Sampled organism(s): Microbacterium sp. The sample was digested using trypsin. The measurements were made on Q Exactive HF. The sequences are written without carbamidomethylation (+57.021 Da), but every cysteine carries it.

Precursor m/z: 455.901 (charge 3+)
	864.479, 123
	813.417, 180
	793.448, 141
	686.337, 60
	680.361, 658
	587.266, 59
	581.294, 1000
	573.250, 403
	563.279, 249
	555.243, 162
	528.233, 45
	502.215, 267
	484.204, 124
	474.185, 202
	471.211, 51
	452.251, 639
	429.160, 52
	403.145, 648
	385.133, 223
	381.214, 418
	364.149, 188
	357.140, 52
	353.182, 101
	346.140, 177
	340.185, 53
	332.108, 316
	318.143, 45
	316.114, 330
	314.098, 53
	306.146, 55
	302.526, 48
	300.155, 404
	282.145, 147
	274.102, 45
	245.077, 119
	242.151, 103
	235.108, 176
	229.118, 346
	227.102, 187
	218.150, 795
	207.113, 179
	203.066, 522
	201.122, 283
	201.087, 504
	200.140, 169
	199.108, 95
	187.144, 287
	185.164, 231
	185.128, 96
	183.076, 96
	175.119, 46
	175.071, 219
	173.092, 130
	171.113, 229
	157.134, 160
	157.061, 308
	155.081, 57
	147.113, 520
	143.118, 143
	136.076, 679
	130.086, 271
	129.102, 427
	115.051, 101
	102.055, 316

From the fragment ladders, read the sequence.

With a charge of 3+, the precursor at m/z 455.901 amounts to 1364.681 Da as a neutral molecule.

The y series is read from the C-terminus and starts from water plus a proton (19.018):
y1 147.113: +128.095 = K
y2 218.150: +71.037 = A
y3 381.214: +163.064 = Y
y4 452.251: +71.037 = A
y5 581.294: +129.043 = E
y6 680.361: +99.067 = V
y7 793.448: +113.087 = L/I
y8 864.479: +71.031 = A
From: last y ion; to: whole peptide (MH+); difference: 501.21 = residues left unassigned

b series, N-terminal end first, starting from the mass of a proton (1.007):
b2 203.066: +202.059 = tentatively A + M, or D + S, order unknown
b3 332.108: +129.042 = E
b4 403.145: +71.037 = A
b5 502.215: +99.070 = V
b6 573.250: +71.035 = A
b7 686.337: +113.087 = L/I

The steps fix [gap 202.059]EAVALVEAYAK, where a mass stands for residues that they leave open. L stands for leucine or isoleucine, which have the same mass.

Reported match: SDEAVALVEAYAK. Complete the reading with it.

202.059 = SD (calculated 202.059)
Peptide mass: 1364.682 Da (calculated).

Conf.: high
Ions assigned: 147.113 [y1], 218.150 [y2], 381.214 [y3], 452.251 [y4], 581.294 [y5], 680.361 [y6], 793.448 [y7], 864.479 [y8], 203.066 [b2], 332.108 [b3], 403.145 [b4], 502.215 [b5], 573.250 [b6], 686.337 [b7], 129.102 [y1-H2O], 130.086 [y1-NH3], 200.140 [y2-H2O], 201.122 [y2-NH3], 563.279 [y5-H2O], 282.145 [y5-H2O²⁺], 314.098 [b3-H2O], 385.133 [b4-H2O], 484.204 [b5-H2O], 555.243 [b6-H2O], 175.071 [a2], 143.118 [internal AV-CO], 157.134 [internal AL-CO], 171.113 [internal AV], 173.092 [internal EA-CO], 183.076 [internal EA-H2O], 185.128 [internal AL], 201.087 [internal EA], 207.113 [internal AY-CO], 229.118 [internal VE], 235.108 [internal AY], 242.151 [internal AVA], 245.077 [internal DE], 300.155 [internal EAV], 306.146 [internal AYA], 316.114 [internal DEA], 346.140 [internal EAY-H2O], 364.149 [internal EAY], 102.055 [immonium E], 136.076 [immonium Y]